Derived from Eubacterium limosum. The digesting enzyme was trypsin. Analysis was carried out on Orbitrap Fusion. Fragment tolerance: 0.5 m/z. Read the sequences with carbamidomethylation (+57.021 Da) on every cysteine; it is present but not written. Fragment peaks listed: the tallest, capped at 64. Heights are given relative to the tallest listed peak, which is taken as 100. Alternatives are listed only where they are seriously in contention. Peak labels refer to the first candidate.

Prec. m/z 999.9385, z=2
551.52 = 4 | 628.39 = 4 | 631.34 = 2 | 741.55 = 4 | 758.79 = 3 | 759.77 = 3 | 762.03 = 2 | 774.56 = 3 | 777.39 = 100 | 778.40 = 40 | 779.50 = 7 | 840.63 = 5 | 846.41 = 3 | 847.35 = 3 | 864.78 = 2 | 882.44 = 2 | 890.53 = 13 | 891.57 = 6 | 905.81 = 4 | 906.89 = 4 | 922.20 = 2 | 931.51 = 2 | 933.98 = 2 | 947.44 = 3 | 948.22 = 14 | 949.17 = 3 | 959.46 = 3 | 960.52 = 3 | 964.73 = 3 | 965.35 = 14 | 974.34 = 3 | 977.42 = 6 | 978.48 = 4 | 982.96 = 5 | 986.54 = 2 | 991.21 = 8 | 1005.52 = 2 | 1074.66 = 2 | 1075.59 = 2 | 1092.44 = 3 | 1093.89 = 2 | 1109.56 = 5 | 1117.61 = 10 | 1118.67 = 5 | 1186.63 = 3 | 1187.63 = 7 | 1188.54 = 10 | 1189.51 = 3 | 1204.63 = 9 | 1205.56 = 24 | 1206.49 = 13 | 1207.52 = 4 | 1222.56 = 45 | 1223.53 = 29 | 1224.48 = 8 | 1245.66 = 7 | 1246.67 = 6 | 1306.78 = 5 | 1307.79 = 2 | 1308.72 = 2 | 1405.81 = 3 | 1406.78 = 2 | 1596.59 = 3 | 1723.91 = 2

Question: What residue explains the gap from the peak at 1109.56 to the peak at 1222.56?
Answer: Here the gap is 113.00, a match for leucine or isoleucine (L/I) with its residue mass of 113.08.

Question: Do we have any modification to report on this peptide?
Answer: No, there is none to report.

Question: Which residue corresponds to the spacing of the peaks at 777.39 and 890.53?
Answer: The difference is 113.14, which corresponds to leucine or isoleucine (L/I), residue mass 113.08.

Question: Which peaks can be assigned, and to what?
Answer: 777.39 = y(6)+; 890.53 = y(7)+; 1117.61 = y(9)+; 1188.54 = y(10)+; 1245.66 = y(11)+; 1405.81 = y(12)+; 882.44 = b(8)+; 1109.56 = b(10)+; 1222.56 = b(11)+; 986.54 = y(8)-H2O+; 977.42 = b(9)-H2O+; 1092.44 = b(10)-NH3+; 1204.63 = b(11)-H2O+; 1205.56 = b(11)-NH3+; 778.40 = y(6)+ iso1; 891.57 = y(7)+ iso1; 1118.67 = y(9)+ iso1; 1189.51 = y(10)+ iso1; 1206.49 = b(11)-NH3+ iso1; 1223.53 = b(11)+ iso1; 1246.67 = y(11)+ iso1; 1406.78 = y(12)+ iso1

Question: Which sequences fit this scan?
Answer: STMCNCGALNIPEFQEK
Est. probability: 0.99